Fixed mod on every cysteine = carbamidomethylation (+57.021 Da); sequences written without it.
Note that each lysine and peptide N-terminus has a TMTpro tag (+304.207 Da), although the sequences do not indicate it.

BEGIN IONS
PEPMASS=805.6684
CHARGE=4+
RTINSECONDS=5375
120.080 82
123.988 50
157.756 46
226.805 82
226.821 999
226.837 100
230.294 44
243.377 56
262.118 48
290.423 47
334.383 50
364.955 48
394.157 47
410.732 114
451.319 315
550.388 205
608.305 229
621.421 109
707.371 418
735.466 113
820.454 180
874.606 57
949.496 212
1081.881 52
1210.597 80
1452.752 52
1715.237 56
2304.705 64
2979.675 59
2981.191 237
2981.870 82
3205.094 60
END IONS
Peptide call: GMDVLEFGGIEPNPAYETLM[+15.9949]NAVK
ID confidence: 0.90
Other candidates: n/a
Chemical formula: C131[13C]14H229N29[15N]4O44S2; Explained intensity: 46%; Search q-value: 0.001
Peaks accounted for: 451.319 -> y(1), 550.388 -> y(2), 621.421 -> y(3), 735.466 -> y(4), 608.305 -> b(3), 707.371 -> b(4), 820.454 -> b(5), 949.496 -> b(6), 1210.597 -> b(9), 262.118 -> int(FGG), 394.157 -> int(YET), 120.080 -> immonium F

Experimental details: Enzymatic digestion was performed using trypsin. These spectra were measured on Orbitrap Fusion Lumos.